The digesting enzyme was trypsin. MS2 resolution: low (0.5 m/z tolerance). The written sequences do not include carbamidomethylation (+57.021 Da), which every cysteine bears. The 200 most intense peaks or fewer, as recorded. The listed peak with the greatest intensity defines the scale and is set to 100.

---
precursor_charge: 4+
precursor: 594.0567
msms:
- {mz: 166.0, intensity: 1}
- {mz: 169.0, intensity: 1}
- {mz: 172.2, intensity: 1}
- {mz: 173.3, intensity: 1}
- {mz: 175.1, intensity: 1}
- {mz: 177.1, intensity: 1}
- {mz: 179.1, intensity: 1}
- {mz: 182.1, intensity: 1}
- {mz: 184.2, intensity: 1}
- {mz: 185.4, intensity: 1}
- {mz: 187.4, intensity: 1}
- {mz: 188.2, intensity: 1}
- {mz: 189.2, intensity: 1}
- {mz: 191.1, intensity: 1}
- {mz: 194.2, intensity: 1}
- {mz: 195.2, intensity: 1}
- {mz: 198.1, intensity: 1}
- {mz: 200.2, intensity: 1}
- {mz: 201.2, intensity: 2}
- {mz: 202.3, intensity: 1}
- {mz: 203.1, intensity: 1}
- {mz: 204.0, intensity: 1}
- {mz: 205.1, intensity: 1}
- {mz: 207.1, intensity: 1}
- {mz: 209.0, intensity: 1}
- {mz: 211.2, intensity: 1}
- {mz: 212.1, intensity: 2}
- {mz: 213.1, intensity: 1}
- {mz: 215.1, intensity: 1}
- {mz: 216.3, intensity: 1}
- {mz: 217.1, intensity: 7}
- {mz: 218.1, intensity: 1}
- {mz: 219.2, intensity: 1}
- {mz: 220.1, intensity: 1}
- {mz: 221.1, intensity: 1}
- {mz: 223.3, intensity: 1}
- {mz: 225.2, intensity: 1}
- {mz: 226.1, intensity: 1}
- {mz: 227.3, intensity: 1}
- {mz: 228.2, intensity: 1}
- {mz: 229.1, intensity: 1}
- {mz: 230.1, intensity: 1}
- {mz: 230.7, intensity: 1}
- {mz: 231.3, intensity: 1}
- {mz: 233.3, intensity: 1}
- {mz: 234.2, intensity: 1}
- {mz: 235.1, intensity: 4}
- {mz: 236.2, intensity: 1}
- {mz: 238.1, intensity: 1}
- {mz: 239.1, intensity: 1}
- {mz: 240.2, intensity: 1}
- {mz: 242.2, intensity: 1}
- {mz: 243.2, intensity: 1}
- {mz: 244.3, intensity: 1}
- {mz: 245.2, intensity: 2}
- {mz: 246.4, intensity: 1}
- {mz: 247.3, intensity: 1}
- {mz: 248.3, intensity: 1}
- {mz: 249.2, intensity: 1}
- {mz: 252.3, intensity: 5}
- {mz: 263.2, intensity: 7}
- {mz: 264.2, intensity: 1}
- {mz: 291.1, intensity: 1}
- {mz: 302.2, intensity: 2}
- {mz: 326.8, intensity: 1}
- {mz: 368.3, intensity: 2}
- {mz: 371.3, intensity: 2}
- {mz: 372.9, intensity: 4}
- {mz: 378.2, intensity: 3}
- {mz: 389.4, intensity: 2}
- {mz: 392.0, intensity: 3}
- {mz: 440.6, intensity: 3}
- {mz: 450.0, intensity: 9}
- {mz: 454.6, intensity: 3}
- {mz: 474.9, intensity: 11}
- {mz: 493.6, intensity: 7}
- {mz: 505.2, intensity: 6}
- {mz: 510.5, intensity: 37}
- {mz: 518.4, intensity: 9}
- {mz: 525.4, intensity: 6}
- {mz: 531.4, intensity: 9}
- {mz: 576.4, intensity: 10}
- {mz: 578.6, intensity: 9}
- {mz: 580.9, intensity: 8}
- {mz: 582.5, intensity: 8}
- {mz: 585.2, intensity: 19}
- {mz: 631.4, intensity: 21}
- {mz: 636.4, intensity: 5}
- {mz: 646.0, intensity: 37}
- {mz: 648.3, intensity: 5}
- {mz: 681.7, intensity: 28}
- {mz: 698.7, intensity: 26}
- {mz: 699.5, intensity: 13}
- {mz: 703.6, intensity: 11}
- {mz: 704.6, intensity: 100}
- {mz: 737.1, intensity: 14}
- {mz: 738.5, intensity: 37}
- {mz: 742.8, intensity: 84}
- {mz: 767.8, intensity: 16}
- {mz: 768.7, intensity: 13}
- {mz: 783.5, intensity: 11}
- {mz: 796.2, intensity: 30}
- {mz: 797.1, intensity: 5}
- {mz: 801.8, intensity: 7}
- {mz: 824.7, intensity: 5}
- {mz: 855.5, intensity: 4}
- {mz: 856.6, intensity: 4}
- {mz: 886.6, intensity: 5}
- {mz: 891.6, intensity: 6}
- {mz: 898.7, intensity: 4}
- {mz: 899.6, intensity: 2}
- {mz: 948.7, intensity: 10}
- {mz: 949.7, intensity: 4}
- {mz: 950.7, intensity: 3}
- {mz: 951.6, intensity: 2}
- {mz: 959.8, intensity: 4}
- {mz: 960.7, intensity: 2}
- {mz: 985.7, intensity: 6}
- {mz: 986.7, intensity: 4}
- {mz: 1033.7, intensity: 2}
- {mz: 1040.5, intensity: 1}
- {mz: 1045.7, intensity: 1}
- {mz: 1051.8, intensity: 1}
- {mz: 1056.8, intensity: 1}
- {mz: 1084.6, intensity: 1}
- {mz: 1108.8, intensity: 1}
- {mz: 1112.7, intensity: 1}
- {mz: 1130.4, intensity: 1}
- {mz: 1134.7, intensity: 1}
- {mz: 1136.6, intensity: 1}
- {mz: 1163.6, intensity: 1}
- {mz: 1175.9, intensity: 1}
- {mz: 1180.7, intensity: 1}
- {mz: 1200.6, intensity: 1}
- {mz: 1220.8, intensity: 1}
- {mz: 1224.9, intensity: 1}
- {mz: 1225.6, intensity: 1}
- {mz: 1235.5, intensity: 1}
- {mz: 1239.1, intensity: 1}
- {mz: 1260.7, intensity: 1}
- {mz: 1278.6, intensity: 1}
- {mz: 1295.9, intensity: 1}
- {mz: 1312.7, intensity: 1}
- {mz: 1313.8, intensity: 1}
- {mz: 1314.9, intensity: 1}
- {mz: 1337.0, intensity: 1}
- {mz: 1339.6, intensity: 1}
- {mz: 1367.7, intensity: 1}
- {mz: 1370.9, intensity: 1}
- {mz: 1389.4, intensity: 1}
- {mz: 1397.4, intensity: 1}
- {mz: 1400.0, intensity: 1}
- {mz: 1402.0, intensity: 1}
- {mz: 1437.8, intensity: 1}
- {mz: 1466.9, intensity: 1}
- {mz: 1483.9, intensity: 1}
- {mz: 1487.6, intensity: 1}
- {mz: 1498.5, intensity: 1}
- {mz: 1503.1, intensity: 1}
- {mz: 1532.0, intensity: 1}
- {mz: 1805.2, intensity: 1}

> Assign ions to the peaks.
252.3	y2 +PK[+8.0142]
389.4	y3 +H
518.4	y4 +E
631.4	y5 +I
372.9	y6++ +L
891.6	y7 +F
948.7	y8 +G
474.9	y8++
646.0	y11++ +DNI
681.7	y12++ +A
738.5	y13++ +N
796.2	y14++ +D
959.8	y17++ +VDI
742.8	y20+++ +DGK[+8.0142]
263.2	b2 +FD
783.5	b7
898.7	b8 +D
450.0	b8++
531.4	y9++ or y14+++
704.6	y19+++ or b13-H2O++
737.1	y20-H2O+++ or y20-NH3+++
899.6	b8 iso1
949.7	y8 iso1

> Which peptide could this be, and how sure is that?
{"FDGK[+8.0142]VDIDNADNIGFLIEHPK[+8.0142]": 0.99}